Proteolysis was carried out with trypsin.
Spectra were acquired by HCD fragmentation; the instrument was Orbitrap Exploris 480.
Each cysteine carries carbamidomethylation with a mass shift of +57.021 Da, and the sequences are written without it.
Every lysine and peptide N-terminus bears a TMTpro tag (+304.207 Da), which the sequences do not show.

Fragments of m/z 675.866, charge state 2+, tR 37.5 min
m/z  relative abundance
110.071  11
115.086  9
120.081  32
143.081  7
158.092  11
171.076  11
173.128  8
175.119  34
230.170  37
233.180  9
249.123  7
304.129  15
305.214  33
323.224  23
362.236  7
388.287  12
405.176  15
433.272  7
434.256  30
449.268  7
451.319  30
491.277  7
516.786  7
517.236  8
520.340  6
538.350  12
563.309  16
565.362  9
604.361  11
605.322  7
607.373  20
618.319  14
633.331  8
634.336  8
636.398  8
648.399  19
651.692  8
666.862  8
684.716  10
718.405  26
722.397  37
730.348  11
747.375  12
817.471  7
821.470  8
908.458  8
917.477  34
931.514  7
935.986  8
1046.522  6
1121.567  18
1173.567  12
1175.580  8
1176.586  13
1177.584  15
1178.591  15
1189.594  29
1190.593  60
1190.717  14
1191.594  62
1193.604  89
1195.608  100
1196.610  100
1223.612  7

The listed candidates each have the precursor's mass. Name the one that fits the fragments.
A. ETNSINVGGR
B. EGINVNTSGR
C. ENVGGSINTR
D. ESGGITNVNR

The peptide is EGINVNTSGR (B). How many b and y ions does each candidate match? 3 for A, 10 for B, 3 for C and 3 for D.

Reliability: 99%
Peaks accounted for:
y9+ 917.48
y1+ 175.12
whole tag 305.21
b1+ 434.26
b4+ 718.41
y7+ 747.38
y1-NH3+ 158.09
b3+ 604.36
y7-NH3+ 730.35
prec-H2O++ 666.86
y5-NH3+ 517.24
y6+ 633.33
b6+ 931.51
b2+ 491.28
b5+ 817.47